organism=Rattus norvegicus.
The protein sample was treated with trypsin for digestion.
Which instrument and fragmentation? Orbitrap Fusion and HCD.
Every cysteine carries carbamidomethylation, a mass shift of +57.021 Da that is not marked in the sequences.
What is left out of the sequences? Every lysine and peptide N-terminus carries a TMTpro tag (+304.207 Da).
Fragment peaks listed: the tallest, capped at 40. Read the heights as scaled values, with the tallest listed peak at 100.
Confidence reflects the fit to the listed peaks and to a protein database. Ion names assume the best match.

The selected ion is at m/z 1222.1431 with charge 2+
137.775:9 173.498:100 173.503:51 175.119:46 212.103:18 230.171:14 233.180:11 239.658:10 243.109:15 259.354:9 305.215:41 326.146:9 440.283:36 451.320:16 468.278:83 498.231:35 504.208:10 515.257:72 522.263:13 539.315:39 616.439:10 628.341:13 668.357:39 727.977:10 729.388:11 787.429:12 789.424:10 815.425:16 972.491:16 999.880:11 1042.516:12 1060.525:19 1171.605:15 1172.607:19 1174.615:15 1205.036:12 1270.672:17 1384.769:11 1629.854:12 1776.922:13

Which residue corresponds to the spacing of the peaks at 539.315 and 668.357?
With a residue mass of 129.043, glutamate (E) matches the gap of 129.042.

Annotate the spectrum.
175.119 is y1 +R | 515.257 is y4 +PNE | 628.341 is y5 +I | 729.388 is y6 +T | 1171.605 is y10 | 1270.672 is y11 +V | 468.278 is b1 +Y | 539.315 is b2 +A | 668.357 is b3 +E | 815.425 is b4 +F | 1060.525 is b7 +SSA | 498.231 is y4-NH3 | 1042.516 is b7-H2O | 440.283 is a1 | 787.429 is a4 | 212.103 is int(PN) | 243.109 is int(NQ) | 305.215 is cleaved tag | 1172.607 is y10 iso1

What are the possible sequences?
1. YAEFSSALVSINQTIPNER (99%)

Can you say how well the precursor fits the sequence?
We calculate m/z 1222.1430, so the error is 0.0 ppm.